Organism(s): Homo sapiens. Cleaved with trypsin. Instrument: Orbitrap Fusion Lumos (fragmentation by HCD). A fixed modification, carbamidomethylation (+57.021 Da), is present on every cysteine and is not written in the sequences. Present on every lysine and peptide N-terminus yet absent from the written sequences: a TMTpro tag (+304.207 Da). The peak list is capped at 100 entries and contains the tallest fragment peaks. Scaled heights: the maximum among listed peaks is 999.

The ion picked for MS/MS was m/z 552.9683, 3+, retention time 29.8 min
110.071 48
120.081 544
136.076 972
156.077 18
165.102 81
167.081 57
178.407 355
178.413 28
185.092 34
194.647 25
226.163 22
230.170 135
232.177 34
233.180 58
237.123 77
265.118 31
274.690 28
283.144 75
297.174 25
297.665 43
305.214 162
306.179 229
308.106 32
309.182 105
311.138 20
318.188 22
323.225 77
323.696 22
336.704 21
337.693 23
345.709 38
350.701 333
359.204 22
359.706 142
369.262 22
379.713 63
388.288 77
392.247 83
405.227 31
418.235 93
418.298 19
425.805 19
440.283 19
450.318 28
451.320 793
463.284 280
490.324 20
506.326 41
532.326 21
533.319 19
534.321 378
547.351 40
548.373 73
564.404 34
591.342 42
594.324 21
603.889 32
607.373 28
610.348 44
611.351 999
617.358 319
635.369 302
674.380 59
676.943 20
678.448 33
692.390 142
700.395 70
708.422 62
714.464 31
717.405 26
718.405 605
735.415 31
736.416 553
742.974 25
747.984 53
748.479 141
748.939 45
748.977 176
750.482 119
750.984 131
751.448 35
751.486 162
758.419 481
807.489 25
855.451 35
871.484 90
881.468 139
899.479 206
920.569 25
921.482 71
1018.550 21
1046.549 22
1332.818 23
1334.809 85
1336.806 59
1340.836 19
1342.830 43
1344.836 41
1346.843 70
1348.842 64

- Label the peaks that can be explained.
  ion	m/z
y1+	451.320
y1++	226.163
y2+	611.351
y2++	306.179
y3+	758.419
y3++	379.713
y4+	921.482
b1+	392.247
b2+	463.284
b3+	534.321
b4+	635.369
b5+	736.416
b6+	899.479
b7+	1046.549
y2-NH3+	594.324
y2-NH3++	297.665
b4-H2O+	617.358
b5-H2O+	718.405
b6-H2O+	881.468
a3+	506.326
a4+	607.373
a5+	708.422
a6+	871.484
a7+	1018.550
internal TY-CO	237.123
internal TY	265.118
internal YF-CO	283.144
internal FC	308.106
internal YF	311.138
immonium F	120.081
immonium Y	136.076
cleaved tag	305.214

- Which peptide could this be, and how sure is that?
  SAATTYFCK
Assignment confidence: 0.99

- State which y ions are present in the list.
  y1, y2, y3 and y4.

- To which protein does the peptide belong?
  Platelet-activating factor acetylhydrolase 2, cytoplasmic (PAFAH2, Q99487), residues 140 to 148.

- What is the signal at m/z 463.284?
  The identity of the m/z 463.284 peak is b2+: the first 2 residues (SA), charge 1+.